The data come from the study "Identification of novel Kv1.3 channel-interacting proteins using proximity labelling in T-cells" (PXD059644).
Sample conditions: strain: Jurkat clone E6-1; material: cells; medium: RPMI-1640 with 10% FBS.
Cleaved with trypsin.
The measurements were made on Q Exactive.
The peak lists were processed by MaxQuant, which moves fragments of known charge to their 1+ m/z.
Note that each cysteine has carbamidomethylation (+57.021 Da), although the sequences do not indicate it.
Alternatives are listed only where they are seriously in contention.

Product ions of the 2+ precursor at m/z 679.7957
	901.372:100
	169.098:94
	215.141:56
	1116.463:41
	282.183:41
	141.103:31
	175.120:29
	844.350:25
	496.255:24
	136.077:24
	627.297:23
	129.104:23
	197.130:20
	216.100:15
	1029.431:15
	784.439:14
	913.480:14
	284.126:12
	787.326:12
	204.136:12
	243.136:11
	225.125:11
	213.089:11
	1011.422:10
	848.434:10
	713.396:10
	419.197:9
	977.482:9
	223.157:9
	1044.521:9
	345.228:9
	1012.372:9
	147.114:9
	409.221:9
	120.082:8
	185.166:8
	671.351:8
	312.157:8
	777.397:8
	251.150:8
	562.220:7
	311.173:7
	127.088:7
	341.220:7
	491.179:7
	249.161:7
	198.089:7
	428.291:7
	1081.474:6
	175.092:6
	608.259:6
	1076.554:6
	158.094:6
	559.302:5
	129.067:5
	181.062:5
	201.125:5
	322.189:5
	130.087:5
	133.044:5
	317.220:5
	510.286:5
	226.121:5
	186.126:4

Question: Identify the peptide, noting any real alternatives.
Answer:
1. ELSQGGCMSSFR (confidence 99%)

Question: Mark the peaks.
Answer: 175.120 -> y1, 322.189 -> y2, 409.221 -> y3, 496.255 -> y4, 627.297 -> y5, 787.326 -> y6, 844.350 -> y7, 901.372 -> y8, 1029.431 -> y9, 1116.463 -> y10, 243.136 -> b2, 158.094 -> y1-NH3, 1011.422 -> y9-H2O, 225.125 -> b2-H2O, 312.157 -> b3-H2O, 215.141 -> a2, 198.089 -> int. SQ-H2O, 201.125 -> int. LS, 216.100 -> int. SQ, 120.082 -> Imm-F, 133.044 -> Imm-C(cam)

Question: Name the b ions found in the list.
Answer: b2.